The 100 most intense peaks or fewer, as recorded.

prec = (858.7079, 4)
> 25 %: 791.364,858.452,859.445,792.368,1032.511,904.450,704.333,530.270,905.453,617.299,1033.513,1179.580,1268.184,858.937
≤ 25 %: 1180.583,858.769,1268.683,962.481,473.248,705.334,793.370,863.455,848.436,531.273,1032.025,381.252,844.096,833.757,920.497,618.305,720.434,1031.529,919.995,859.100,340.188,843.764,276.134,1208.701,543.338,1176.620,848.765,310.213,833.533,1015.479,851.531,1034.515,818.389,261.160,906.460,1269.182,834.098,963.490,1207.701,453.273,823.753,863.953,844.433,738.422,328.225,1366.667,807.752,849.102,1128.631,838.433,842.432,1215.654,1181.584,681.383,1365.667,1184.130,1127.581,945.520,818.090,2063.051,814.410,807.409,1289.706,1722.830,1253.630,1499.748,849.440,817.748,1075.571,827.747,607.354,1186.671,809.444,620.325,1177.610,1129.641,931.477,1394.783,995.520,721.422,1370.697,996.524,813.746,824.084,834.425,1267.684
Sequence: LFYSNIQTVINNWLLIEGHTIGIGDSIADSK, probability 0.90
PTMs: none; Formula: C156H243N39O48; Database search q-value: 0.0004; Protein match: DNA-directed RNA polymerase II subunit RPB1 (POLR2A, P24928); Protein's organism: Homo sapiens; Observed mass: 3430.802 Da; Residues the ladder does not order: L1-F2, Y3-W13, G18-H19, G22-D25, S26-K31
Peak annotations: b2 261.160, y6 620.325, b7-H2O 848.436, b7-H2O M+1 849.440, y17^2 863.455, y17^2 M+1 863.953, y18^2 919.995, y18^2 M+1 920.497, y10 962.481, y10 M+1 963.490, y11 1075.571, y12 1176.620, y14 1370.697, y15 1499.748

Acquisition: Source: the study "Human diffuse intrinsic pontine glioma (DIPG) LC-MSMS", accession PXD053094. Source species: Homo sapiens. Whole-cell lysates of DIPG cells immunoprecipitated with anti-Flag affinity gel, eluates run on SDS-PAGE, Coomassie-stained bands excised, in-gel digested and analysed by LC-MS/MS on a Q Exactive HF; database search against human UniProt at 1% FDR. Recorded for this sample: material: anti-Flag immunoprecipitate from whole-cell lysate; extract: Flag affinity pull-down, SDS-PAGE gel bands. The enzyme used for digestion was trypsin. Fragmentation: HCD; instrument: Q Exactive HF.